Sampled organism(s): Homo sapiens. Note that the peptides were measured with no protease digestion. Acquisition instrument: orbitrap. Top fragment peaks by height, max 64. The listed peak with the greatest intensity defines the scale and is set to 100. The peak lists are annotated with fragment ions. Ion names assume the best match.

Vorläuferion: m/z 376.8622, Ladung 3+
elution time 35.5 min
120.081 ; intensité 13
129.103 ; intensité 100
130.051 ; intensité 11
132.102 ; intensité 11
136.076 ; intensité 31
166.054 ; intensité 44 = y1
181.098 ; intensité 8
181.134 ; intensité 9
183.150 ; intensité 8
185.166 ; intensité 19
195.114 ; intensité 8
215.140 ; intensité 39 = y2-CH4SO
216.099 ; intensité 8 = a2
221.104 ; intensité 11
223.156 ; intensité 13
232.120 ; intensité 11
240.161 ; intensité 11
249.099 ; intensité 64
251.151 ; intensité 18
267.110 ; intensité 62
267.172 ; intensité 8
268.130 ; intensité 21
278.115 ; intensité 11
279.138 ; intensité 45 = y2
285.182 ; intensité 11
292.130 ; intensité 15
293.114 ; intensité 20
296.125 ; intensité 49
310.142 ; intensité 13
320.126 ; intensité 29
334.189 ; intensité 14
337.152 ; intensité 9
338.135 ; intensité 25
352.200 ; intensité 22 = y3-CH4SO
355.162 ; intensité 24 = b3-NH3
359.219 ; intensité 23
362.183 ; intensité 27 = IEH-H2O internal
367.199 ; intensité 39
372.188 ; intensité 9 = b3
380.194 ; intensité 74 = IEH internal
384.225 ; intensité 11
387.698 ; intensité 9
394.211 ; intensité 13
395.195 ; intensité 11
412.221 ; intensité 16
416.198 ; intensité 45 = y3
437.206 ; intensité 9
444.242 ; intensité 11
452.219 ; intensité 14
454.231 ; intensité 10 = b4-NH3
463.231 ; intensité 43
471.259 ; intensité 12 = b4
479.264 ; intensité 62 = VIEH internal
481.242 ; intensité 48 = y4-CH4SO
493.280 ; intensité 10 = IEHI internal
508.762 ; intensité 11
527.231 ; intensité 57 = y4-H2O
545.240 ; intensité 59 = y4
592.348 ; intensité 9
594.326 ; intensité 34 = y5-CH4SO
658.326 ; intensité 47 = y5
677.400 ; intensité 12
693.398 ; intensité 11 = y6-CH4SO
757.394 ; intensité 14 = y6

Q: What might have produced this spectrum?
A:
1. NEKVIEHIM[Oxidation], 99%

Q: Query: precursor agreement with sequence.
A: Against the calculated m/z of 376.8621, the error is +0.2 ppm.

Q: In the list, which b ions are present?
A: b3 and b4.

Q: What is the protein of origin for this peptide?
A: Protein S100-A9 (S100A9, P06702), residues 55 to 63.